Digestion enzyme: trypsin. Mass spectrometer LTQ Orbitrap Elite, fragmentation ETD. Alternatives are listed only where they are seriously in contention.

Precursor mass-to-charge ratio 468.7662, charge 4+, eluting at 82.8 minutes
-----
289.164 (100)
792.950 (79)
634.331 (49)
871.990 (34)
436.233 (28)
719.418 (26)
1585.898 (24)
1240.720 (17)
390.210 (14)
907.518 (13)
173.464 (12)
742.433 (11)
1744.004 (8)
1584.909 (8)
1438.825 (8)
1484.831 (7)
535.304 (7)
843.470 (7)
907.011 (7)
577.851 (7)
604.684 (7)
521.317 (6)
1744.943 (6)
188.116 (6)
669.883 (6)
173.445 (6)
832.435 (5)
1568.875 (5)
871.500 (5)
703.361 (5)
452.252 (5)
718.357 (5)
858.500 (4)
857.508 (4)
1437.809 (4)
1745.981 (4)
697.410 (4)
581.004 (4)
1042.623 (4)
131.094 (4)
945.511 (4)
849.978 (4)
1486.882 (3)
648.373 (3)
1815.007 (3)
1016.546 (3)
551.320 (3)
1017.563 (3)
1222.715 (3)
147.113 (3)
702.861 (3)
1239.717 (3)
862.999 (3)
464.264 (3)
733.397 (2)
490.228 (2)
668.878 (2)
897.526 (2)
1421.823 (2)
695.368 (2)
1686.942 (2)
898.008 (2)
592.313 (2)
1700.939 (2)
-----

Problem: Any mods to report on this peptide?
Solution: No, there is none to report.

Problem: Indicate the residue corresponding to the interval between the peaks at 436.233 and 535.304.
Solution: gap=99.071; residue=valine (V); residue mass=99.068

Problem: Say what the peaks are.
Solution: z1 = 131.094, y1 = 147.113, z2 = 188.116, c2 = 289.164, c3 = 390.210, z4 = 436.233, y4 = 452.252, z10++ = 521.317, z5 = 535.304, y5 = 551.320, z16+++ = 581.004, c5 = 634.331, y6 = 648.373, c12++ = 669.883, c13++ = 719.418, z14++ = 742.433, c14++ = 792.950, c7 = 832.435, c15++ = 843.470, z8 = 857.508, c16++ = 871.990, c8 = 945.511, c9 = 1016.546, z12 = 1239.717, c13 = 1437.809, c14 = 1584.909, z15+H = 1585.898

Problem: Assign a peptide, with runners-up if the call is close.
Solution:
1) DRTFPTPIAKPPVFTGK - 99%

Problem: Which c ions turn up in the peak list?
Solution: c2, c3, c5, c7, c8, c9, c12, c13, c14, c15 and c16.

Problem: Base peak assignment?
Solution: The ion c2 gives the peak at m/z 289.164; it corresponds to the first 2 residues (DR), charge 1+.

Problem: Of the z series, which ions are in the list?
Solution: z1, z2, z4, z5, z8, z10, z12, z14 and z16.